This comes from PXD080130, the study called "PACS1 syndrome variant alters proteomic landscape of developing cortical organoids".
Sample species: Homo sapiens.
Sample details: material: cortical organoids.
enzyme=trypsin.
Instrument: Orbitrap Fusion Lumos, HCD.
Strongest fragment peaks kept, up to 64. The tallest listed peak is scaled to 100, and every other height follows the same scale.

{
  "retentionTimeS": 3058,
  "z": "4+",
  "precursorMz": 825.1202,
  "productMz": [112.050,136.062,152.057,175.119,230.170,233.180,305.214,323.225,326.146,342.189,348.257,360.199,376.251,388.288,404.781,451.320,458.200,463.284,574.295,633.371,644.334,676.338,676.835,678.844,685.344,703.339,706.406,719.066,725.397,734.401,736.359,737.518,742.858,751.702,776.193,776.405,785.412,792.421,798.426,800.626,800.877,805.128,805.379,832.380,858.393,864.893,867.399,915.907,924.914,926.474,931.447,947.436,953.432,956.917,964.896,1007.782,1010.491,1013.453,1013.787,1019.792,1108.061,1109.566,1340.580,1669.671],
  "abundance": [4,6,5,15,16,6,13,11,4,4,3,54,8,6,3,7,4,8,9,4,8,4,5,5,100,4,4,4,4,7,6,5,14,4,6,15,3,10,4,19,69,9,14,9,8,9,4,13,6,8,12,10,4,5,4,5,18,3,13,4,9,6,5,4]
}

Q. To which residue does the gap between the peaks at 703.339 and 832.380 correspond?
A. For a gap of 129.041, the match is glutamate (E), with residue mass 129.043.

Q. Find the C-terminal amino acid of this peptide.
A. Arginine, i.e. R.

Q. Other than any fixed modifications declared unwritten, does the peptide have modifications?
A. Yes, namely a TMTpro tag on the N-terminus and phosphorylation on S11.

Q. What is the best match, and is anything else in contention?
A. (tmtpro)-ASPSSPGRQDS(ph)DEDDGPQRVEEVDQGR
Reliability: very high, 99%

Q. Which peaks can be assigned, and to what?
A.
y1: 175.119
y3: 360.199
y5: 574.295
y6: 703.339
y7: 832.380
y8: 931.447
y12++: 685.344
y13++: 742.858
y15++: 864.893
b1: 376.251
b2: 463.284
b5: 734.401
b10++: 644.334
b15++: 964.896
y3-H2O: 342.189
y4-NH3: 458.200
y12-H2O++: 676.338
y12-NH3++: 676.835
y17-H3PO4++: 956.917
b11-H3PO4++: 678.844
b12-H3PO4++: 736.359
b13-H3PO4++: 800.877
b14-H3PO4++: 858.393
b15-H3PO4++: 915.907
a1: 348.257
a5: 706.406
prec-H3PO4++++: 800.626
tag ion: 305.214

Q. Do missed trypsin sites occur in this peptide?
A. 2 left uncut: after R8 and R19.

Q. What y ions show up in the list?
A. y1, y3, y5, y6, y7, y8, y12, y13 and y15.

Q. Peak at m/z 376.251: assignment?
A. m/z 376.251 corresponds to b1, i.e. the first residue (A), charge 1+.

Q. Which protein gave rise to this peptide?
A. Tight junction protein ZO-3 (TJP3, O95049), residues 102 to 128.